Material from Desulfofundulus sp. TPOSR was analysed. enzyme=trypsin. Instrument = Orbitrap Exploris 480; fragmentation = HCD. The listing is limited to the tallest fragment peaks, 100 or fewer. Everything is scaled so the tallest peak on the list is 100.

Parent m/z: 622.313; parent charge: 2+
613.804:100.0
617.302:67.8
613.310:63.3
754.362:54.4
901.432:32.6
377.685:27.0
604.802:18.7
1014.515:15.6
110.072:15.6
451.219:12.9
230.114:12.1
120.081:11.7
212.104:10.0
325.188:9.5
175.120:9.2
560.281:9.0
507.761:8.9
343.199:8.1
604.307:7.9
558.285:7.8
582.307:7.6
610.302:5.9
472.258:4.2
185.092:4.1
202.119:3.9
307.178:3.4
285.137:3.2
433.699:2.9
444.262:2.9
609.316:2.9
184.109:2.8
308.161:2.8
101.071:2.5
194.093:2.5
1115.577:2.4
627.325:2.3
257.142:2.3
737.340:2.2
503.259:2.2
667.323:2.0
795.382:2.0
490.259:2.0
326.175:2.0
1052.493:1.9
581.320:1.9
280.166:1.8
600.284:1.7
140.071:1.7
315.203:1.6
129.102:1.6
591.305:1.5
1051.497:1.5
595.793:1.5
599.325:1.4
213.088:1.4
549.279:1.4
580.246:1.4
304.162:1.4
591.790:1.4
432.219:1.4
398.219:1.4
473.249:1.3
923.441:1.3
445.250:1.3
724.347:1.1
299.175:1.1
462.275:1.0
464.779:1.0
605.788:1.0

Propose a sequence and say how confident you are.
QTLFHGGAQER 99%

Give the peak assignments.
613.804 -> p-NH3++; 617.302 -> y(6); 613.310 -> p-H2O++; 754.362 -> y(7); 901.432 -> y(8); 377.685 -> y(7)++; 1014.515 -> y(9); 110.072 -> Imm-H; 451.219 -> y(8)++; 230.114 -> b(2); 120.081 -> Imm-F; 212.104 -> b(2)-H2O; 325.188 -> b(3)-H2O; 175.120 -> y(1); 560.281 -> y(5); 507.761 -> y(9)++; 343.199 -> b(3); 558.285 -> y(10)++; 610.302 -> b(5)-NH3; 472.258 -> b(4)-H2O; 202.119 -> a(2); 285.137 -> internal-FH; 609.316 -> b(5)-H2O; 101.071 -> a(1); 627.325 -> b(5); 257.142 -> internal-FH-CO; 737.340 -> y(7)-NH3; 503.259 -> y(4); 667.323 -> b(6)-NH3; 795.382 -> b(8)-NH3; 326.175 -> b(3)-NH3; 1052.493 -> b(10)-NH3; 315.203 -> a(3); 1051.497 -> b(10)-H2O; 213.088 -> b(2)-NH3; 549.279 -> y(10)-H2O++; 304.162 -> y(2); 432.219 -> y(3); 398.219 -> internal-LFH; 923.441 -> b(9)-NH3; 724.347 -> b(7)-NH3

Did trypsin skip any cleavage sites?
The peptide contains none.